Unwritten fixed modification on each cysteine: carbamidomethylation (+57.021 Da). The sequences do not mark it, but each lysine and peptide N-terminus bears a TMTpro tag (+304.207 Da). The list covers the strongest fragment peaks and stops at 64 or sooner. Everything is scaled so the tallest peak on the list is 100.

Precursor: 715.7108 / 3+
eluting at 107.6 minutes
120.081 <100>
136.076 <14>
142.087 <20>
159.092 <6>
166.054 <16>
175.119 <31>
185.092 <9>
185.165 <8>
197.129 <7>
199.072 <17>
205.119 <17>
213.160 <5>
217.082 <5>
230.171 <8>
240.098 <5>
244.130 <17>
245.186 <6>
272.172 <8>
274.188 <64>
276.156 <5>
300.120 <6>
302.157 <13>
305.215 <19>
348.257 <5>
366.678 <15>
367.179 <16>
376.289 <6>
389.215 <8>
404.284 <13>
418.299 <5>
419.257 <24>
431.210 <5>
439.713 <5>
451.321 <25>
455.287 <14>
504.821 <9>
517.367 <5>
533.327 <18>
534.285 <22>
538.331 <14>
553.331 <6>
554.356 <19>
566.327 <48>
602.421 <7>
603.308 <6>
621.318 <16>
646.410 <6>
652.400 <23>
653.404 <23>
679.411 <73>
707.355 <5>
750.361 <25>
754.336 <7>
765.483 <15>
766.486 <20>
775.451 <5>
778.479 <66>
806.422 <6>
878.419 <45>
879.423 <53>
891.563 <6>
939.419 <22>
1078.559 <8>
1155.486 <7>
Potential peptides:
- NFLVIVTDGQSYDDVR: very strong, 99%
Elemental formula: C89[13C]7H150N22[15N]2O31; Theoretical neutral mass: 2144.1074 Da; Intensity explained: 48%; Bond coverage: 11 of 15; Protein match: Cochlin (Coch, A0ABK0LJ20); Protein positions: 493-508; Precursor neutral mass: 2144.111 Da
Identified fragments:
- 175.12: y1 +R
- 274.19: y2 +V
- 389.22: y3 +D
- 754.34: y6 +SYD
- 939.42: y8 +GQ
- 1155.49: y10 +TD
- 419.26: b1 +N
- 566.33: b2 +F
- 679.41: b3 +L
- 778.48: b4 +V
- 891.56: b5 +I
- 538.33: a2
- 185.17: int LV-CO
- 199.07: int TD-H2O
- 213.16: int LV
- 217.08: int TD
- 120.08: imm F
- 136.08: imm Y
- 305.22: cleaved tag

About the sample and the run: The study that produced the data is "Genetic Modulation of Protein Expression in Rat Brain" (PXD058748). Sample species: Rattus norvegicus. Sample details: material: whole brain. The proteins had been digested by trypsin. Setup: Orbitrap Fusion, HCD.